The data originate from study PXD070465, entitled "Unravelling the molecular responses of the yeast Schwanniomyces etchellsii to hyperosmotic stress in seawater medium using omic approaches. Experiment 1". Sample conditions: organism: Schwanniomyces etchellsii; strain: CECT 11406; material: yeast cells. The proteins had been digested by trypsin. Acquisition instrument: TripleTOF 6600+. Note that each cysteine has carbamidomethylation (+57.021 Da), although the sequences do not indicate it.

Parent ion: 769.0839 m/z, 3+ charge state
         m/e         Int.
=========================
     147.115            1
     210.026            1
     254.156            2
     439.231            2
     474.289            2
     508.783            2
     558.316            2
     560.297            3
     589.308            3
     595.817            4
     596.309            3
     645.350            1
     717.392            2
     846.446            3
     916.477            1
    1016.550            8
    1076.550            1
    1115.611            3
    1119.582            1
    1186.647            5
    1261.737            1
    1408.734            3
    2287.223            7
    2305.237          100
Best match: RPHTTGLNLEAVGLEKDNKGR
P(correct): 0.90
Other contenders: none found
Mods: none
Theoretical neutral mass: 2304.2298 Da
Explained intensity: 88%
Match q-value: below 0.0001
Residues whose order the peaks leave open: R1-P2, H3-N8, L9-E10, G13-L14, N18-R21
Annotated peaks: 2305.237 is precursor, 1016.550 is y9, 1186.647 is y11, 595.817 is b11++, 560.297 is b10++, 846.446 is y7, 1115.611 is y10, 589.308 is y5, 717.392 is y6, 254.156 is b2, 439.231 is b8++, 508.783 is y9++, 558.316 is y10++, 645.350 is b12++, 916.477 is b17++, 1119.582 is b10